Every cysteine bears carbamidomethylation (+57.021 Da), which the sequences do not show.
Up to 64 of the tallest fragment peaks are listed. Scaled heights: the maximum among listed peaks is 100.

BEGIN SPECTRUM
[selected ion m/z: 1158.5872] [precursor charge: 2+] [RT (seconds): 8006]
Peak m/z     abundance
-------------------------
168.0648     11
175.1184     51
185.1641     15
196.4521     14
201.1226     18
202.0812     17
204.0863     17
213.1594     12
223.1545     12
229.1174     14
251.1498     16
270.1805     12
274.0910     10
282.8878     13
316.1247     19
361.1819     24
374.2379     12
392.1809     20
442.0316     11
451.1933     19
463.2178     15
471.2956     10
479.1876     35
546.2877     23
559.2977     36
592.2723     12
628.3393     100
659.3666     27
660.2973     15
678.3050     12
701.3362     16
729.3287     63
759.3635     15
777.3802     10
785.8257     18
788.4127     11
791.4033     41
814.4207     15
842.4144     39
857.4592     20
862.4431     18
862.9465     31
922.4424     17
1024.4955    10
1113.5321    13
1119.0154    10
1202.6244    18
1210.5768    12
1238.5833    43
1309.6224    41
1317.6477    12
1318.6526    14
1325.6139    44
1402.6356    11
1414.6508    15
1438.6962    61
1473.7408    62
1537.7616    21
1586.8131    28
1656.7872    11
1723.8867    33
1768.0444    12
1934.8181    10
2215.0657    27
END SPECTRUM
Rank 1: KDLYASTVLSGGTTMYPGIADR
Confidence: 90%
Other possibilities: none in contention
Modified residues: none
Intensity explained: 33%
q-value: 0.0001
Source protein: Beta actin isoform 2b (H6UWY5)
Observed mass: 2315.160 Da
Residues whose order the peaks leave open: K1-T7, G11-T14, P17-I19, A20-D21
Explained peaks:
y1: 175.1184
y3: 361.1819
y6: 628.3393
y7: 791.4033
y8: 922.4424
y12: 1238.5833
y13: 1325.6139
y14: 1438.6962
y15: 1537.7616
b11-H2O 2+: 559.2977
internal DLY: 392.1809
internal DLYA: 463.2178
Probable second peptide in the scan: SNNYIHIGVDTAELELGDNLK [z=2] - b2 202.0812, b3 316.1247, y3 374.2379, b4 479.1876, y5 546.2877, b5 592.2723, y6 659.3666, b6 729.3287, y7 788.4127, b7 842.4144, b10 1113.5321, y11 1202.6244, y12 1317.6477, b13 1414.6508, y14 1473.7408, y15 1586.8131, b15 1656.7872, y16 1723.8867

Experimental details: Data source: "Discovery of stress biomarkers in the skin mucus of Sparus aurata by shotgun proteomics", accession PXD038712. The sample originates from Sparus aurata. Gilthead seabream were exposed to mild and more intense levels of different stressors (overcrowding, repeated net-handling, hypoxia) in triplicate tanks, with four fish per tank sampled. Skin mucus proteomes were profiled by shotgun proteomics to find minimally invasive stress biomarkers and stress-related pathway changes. Conditions of this sample: material: skin mucus; treatment: hypoxia. The protein sample was treated with trypsin for digestion. Mass spectrometer used: Q Exactive.